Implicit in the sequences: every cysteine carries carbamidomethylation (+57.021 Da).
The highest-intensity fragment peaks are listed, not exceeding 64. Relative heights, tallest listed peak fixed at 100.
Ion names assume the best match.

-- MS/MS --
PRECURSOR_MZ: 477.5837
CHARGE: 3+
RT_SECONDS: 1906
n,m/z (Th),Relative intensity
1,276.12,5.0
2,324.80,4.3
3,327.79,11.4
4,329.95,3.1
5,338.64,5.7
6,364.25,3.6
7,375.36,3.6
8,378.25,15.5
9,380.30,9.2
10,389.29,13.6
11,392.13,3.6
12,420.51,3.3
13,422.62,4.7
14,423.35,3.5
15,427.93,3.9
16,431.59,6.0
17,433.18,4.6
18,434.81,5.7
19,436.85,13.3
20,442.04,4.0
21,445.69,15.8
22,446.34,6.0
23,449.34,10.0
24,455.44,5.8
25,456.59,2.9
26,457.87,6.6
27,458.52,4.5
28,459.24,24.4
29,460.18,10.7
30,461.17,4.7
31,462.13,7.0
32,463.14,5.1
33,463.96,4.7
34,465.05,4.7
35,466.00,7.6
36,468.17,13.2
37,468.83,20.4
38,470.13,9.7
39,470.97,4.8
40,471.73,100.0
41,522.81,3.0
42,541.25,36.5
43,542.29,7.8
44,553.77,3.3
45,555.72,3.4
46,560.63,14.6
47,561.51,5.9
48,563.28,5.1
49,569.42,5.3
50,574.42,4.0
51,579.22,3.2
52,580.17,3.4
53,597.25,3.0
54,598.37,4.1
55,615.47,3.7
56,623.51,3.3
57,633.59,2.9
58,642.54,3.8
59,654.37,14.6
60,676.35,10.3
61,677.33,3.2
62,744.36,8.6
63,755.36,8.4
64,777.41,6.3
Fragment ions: y3 +CYK at 470.13, y4 +A at 541.25, y5 +L at 654.37, y5(2+) at 327.79, y6 +T at 755.36, y6(2+) at 378.25, b2 +FK at 276.12, b5 +ESA at 563.28, b6 +L at 676.35, b7 +T at 777.41, b7(2+) at 389.29, b8(2+) +L at 445.69, b7-H2O(2+) at 380.30, b8-H2O(2+) at 436.85, precursor-H2O(3+) at 471.73, y4 iso1 at 542.29, b6 iso1 at 677.33
Candidate: FKESALTLACYK
ID confidence: 0.99
Could also be: nothing close
Modifications: only the fixed ones
Molecular formula: C65H103N15O19S
Calculated monoisotopic mass: 1429.7275 Da
Share of listed intensity explained: 51%
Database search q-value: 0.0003
Cleavage: one end was not made by the enzyme
Order not shown by the fragments: F1-K2, E3-A5, C10-K12

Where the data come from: Sample conditions: run type: standard; material: synthetic tryptic peptide pool. Precursors were fragmented using CID; instrument: Orbitrap Fusion ETD. The fragment scans are low resolution (about ±0.5 m/z). No biological sample was used; the peptides were synthesised.